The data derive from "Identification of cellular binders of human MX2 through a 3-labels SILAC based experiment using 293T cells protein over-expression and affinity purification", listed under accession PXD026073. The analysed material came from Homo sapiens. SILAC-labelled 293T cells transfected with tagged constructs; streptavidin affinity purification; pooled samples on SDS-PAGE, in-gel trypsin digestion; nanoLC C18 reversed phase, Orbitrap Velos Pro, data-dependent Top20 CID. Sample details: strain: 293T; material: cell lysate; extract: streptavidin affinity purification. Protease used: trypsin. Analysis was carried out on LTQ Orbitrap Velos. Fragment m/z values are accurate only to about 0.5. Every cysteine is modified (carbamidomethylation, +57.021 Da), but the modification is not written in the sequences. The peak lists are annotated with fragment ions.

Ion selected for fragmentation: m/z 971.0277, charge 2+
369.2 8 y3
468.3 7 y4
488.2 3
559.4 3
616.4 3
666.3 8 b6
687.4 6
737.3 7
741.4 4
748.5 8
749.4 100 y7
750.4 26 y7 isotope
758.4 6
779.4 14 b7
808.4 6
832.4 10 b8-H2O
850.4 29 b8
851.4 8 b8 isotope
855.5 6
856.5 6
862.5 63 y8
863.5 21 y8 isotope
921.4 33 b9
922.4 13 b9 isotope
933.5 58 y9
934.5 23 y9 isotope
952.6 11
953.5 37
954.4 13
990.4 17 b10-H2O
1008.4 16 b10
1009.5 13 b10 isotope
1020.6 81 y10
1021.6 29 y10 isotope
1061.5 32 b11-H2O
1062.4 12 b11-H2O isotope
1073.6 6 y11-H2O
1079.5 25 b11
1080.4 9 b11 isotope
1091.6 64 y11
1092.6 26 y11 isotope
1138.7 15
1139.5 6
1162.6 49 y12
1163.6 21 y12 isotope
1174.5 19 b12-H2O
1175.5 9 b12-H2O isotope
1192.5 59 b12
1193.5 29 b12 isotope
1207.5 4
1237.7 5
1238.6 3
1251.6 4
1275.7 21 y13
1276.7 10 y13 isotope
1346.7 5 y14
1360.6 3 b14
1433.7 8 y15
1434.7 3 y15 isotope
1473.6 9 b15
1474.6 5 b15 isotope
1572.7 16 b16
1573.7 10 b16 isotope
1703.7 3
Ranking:
  YAICSALAASALPALVMSK[Label:2H(4)] (confidence 0.99)
Modifications: a SILAC label on K19
Monoisotopic mass: 1940.0413 Da
Matched intensity: 87%
Backbone bonds with an ion: 12 of 18
Protein match: Large ribosomal subunit protein uL4 (RPL4, P36578)
Protein positions: 122-140
Species: Homo sapiens